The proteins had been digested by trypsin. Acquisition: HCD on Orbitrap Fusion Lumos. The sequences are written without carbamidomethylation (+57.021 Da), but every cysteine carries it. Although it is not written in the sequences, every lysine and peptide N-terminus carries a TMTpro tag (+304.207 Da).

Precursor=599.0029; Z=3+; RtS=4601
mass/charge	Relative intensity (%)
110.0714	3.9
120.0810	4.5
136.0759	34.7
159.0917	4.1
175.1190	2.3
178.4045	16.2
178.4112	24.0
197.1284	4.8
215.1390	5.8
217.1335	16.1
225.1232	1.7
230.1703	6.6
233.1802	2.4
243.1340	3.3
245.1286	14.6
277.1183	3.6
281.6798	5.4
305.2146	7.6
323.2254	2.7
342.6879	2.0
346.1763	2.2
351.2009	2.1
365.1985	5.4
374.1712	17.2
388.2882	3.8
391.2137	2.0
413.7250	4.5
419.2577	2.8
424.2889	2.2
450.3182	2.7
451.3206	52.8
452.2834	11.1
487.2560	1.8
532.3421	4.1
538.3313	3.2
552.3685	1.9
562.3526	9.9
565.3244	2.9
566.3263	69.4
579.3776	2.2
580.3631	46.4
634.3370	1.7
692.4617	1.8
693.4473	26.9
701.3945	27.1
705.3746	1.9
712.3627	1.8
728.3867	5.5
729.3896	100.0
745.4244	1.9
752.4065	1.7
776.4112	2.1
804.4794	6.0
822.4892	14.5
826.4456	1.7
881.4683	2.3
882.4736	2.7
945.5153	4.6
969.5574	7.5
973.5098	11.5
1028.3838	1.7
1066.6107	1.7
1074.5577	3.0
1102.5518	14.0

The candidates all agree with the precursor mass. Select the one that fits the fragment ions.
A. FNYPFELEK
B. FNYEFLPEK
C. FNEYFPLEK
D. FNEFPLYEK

FNYPFELEK (A).

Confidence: 99%
Identified fragments: 120.08 = immonium F, 136.08 = immonium Y, 215.14 = internal EL-CO, 217.13 = internal PF-CO, 225.12 = internal EL-H2O, 243.13 = internal EL, 245.13 = internal PF, 277.12 = internal FE, 281.68 = y2-H2O++, 305.21 = whole tag, 374.17 = internal PFE, 424.29 = a1+, 451.32 = y1+, 452.28 = b1+, 487.26 = internal PFEL, 538.33 = a2+, 562.35 = y2-H2O+, 566.33 = b2+, 580.36 = y2+, 693.45 = y3+, 701.39 = a3+, 712.36 = b3-NH3+, 729.39 = b3+, 804.48 = y4-H2O+, 822.49 = y4+, 826.45 = b4+, 945.52 = a5+, 969.56 = y5+, 973.51 = b5+, 1066.61 = y6+, 1074.56 = a6+, 1102.55 = b6+